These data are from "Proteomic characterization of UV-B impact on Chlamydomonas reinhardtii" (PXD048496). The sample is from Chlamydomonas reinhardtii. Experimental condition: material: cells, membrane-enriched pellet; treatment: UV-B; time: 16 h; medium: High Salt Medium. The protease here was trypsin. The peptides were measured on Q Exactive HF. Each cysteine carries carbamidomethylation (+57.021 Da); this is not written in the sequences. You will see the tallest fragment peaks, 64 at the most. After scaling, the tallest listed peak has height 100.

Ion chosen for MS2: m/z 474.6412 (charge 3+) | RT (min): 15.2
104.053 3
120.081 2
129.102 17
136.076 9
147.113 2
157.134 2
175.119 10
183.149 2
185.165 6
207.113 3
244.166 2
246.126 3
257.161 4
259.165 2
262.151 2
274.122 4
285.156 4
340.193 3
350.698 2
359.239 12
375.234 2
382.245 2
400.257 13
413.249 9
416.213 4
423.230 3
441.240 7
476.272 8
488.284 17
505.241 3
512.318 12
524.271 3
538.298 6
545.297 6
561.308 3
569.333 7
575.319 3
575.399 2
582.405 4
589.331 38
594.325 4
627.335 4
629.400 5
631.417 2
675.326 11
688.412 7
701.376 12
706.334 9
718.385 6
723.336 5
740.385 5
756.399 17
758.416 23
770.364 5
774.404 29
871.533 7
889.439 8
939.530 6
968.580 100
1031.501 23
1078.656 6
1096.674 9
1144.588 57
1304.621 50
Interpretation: VLLKPLETKPGVK - near certain
Modified residues: none; Elemental formula: C67H120N16O17; Theoretical neutral mass: 1420.9017 Da; Mass error: +0.0 ppm; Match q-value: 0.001; Organism: Chlamydomonas reinhardtii; Measured neutral mass: 1420.902 Da
Fragment ions:
* 129.10 = y1-H2O
* 147.11 = y1
* 185.17 = a2
* 382.25 = y4-H2O
* 400.26 = y4
* 569.33 = int PLETK
* 629.40 = y6
* 871.53 = y8
* 968.58 = y9
* 1078.66 = y10-H2O
* 1096.67 = y10